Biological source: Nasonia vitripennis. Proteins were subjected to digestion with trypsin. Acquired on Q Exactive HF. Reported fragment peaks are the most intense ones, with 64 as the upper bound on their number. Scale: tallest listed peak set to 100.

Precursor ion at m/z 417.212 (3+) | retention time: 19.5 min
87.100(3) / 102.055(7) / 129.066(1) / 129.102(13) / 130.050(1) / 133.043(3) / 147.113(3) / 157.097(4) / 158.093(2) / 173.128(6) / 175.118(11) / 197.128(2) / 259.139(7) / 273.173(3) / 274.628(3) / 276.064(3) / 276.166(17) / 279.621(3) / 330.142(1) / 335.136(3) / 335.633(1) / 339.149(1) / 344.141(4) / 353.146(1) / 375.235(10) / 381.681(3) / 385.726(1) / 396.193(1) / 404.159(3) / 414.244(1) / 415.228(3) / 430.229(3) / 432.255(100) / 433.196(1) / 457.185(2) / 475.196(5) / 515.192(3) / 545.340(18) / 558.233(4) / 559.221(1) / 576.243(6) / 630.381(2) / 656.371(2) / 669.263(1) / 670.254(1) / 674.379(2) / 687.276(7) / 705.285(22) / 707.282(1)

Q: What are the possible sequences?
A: C(+57.02)DKATEIGVTR
Reliability: 99%

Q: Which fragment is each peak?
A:
102.055,imm(E)
129.102,int(GV-CO)
133.043,a1
157.097,int(GV)
158.093,y1-NH3
175.118,y1
259.139,y2-NH3
273.173,y5^2+
276.064,b2
276.166,y2
279.621,b5-H2O^2+
344.141,b6-H2O^2+
353.146,b6^2+
375.235,y3
404.159,b3
414.244,y4-H2O
415.228,y4-NH3
430.229,int(KATE)
432.255,y4
457.185,b4-H2O
475.196,b4
545.340,y5
558.233,b5-H2O
559.221,b5-NH3
576.243,b5
656.371,y6-H2O
674.379,y6
687.276,b6-H2O
705.285,b6

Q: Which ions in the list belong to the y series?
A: y1, y2, y3, y4, y5 and y6.